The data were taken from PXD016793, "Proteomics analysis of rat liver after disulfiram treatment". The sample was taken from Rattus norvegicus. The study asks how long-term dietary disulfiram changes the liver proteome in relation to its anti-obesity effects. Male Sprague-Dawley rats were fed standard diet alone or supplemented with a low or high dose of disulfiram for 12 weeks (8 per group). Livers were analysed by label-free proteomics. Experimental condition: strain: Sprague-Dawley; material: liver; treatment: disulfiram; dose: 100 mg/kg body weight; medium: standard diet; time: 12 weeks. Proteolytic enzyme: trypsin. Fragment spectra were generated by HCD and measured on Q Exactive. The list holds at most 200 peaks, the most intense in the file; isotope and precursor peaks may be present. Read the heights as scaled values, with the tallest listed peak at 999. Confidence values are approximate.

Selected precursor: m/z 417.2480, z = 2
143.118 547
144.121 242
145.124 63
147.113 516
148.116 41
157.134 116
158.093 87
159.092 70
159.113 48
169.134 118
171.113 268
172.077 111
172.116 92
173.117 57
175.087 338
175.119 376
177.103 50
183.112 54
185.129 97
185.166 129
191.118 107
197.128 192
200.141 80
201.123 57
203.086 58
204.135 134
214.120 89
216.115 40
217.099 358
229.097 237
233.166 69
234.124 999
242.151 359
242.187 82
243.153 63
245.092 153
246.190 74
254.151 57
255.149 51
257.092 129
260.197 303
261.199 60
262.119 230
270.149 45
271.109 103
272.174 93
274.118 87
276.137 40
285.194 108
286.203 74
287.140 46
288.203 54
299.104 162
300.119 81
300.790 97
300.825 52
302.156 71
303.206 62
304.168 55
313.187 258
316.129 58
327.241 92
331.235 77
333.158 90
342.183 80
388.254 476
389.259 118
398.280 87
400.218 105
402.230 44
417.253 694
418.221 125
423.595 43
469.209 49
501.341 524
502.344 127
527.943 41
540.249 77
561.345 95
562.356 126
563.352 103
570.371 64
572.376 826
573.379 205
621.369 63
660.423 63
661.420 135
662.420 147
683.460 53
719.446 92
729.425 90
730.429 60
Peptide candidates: {"NFALGALK": "99%"}
Mods: none; Chemical formula: C39H64N10O10; Cleavages seen: 7 of 7; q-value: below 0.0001; Species: Rattus norvegicus; Precursor neutral mass: 832.481 Da
Marked peaks: y1 = 147.113; y1 13C = 148.116; a2 = 234.124; ALG internal = 242.151; y2-H2O = 242.187; ALG internal 13C = 243.153; b2-NH3 = 245.092; y2 = 260.197; y2 13C = 261.199; b2 = 262.119; ALGA internal = 313.187; b3-NH3 = 316.129; y3 = 331.235; b3 = 333.158; y4 = 388.254; y4 13C = 389.259; y5 = 501.341; y5 13C = 502.344; y6 = 572.376; y6 13C = 573.379; y7 = 719.446